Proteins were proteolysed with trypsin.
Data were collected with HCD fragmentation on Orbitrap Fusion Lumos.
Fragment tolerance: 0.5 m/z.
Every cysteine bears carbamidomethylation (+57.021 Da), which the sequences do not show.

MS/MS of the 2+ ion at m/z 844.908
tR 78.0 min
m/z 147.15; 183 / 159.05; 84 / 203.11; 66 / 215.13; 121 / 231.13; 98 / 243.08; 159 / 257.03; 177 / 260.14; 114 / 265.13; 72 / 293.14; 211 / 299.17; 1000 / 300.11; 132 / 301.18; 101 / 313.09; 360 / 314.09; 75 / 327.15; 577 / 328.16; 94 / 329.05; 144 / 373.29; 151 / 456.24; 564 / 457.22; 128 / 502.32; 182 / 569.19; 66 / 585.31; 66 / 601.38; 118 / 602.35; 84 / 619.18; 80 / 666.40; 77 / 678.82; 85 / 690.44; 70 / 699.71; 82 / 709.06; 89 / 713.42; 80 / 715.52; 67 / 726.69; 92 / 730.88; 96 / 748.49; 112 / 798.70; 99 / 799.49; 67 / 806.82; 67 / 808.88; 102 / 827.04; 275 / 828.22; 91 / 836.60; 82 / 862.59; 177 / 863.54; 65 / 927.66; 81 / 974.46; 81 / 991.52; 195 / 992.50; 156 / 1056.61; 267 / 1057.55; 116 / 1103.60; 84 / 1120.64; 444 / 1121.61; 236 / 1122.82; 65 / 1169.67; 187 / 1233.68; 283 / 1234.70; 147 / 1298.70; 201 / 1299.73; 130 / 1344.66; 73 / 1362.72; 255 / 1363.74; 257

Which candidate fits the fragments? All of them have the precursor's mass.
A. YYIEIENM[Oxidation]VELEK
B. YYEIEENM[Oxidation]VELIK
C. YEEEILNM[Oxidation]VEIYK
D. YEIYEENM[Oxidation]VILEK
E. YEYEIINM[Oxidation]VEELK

Candidate B. Per candidate, the matched b and y ions number 5 for A, 15 for B, 4 for C, 10 for D and 7 for E.

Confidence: 99%
Ions assigned: a2 299.17, b2 327.15, b3 456.24, y9 1120.64, y10 1233.68, y11+i 1363.74, y11 1362.72, y9+i 1121.61, y8 991.52, y1 147.15, y4 502.32, y7 862.59, y8+i 992.50, y3 373.29, y10+i 1234.70, b3+i 457.22, y5 601.38, y2 260.14, y6 748.49, y9-NH3 1103.60, y11-H2O 1344.66, b4 569.19, y7+i 863.54